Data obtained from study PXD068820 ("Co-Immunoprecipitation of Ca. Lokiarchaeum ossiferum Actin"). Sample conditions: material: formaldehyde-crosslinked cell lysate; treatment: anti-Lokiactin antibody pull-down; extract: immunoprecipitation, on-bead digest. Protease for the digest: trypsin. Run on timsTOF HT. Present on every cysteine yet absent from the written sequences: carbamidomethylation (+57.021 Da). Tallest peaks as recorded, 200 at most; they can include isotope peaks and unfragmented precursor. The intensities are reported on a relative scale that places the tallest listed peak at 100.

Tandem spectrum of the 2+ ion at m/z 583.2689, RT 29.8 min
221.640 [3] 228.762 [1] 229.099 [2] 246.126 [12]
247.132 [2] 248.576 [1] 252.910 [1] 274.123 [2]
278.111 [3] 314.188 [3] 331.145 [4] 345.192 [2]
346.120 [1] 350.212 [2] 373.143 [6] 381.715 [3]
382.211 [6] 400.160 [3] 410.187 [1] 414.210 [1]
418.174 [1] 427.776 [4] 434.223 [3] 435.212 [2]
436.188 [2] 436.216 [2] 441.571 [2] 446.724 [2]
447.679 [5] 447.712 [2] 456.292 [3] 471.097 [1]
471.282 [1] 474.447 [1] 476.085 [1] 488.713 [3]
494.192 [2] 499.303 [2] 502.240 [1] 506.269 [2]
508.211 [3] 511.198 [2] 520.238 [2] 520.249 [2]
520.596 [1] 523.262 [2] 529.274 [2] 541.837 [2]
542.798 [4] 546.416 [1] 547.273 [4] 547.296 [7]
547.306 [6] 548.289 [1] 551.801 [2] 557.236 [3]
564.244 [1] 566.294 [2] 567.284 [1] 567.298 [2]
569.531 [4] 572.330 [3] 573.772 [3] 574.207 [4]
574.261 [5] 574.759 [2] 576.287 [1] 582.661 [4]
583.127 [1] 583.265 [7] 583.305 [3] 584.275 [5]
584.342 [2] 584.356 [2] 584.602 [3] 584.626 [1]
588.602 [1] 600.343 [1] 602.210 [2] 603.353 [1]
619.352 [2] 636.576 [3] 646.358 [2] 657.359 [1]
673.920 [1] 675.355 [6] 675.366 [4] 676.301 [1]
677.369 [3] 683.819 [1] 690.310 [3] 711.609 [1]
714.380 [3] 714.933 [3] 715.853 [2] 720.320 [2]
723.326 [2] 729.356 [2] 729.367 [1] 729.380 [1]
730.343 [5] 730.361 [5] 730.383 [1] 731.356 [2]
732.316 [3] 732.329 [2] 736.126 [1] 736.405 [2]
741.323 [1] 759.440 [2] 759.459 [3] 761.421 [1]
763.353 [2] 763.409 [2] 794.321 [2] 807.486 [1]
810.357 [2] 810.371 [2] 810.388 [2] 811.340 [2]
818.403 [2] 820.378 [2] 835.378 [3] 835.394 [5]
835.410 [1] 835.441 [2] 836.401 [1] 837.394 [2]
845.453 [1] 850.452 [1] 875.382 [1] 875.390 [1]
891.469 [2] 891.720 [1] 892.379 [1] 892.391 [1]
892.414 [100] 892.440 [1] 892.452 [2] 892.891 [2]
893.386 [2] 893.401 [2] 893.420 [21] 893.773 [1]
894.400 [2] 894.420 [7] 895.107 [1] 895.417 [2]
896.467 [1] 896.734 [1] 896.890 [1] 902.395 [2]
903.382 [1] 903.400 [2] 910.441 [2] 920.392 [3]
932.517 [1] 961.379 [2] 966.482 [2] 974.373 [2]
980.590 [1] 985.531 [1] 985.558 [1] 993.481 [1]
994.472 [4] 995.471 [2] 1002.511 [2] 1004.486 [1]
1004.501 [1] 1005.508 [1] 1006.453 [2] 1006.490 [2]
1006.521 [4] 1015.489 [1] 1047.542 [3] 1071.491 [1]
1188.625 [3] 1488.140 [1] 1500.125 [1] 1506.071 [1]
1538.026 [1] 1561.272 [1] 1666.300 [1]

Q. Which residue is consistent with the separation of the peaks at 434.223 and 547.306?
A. It works out to 113.083, which fits leucine or isoleucine (L/I) (residue mass 113.084).

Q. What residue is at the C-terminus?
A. The residue is arginine (R).

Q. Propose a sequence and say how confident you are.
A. CIGCQICVR
Confidence in the match: 0.99

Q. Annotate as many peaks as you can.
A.
* 434.223 = y3
* 547.306 = y4
* 675.366 = y5
* 835.394 = y6
* 892.414 = y7
* 1005.508 = y8
* 274.123 = b2
* 331.145 = b3
* 732.316 = b6
* 875.390 = y7-17
* 602.210 = b5-17
* 246.126 = a2
* 574.261 = p-18^2+
* 346.120 = internal GCQ
* 247.132 = a2 M+1
* 574.759 = p-18^2+ M+1
* 836.401 = y6 M+1

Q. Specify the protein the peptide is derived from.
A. Indolepyruvate oxidoreductase subunit IorA (NEF87_005012, A0ABY6I2C8), residues 585 to 593.

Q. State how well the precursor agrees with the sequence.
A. Since the calculated m/z is 583.2674, the error works out to +2.6 ppm.

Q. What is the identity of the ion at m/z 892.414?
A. The ion observed at m/z 892.414 is y7. It represents the last 7 residues (GCQICVR), charge 1+.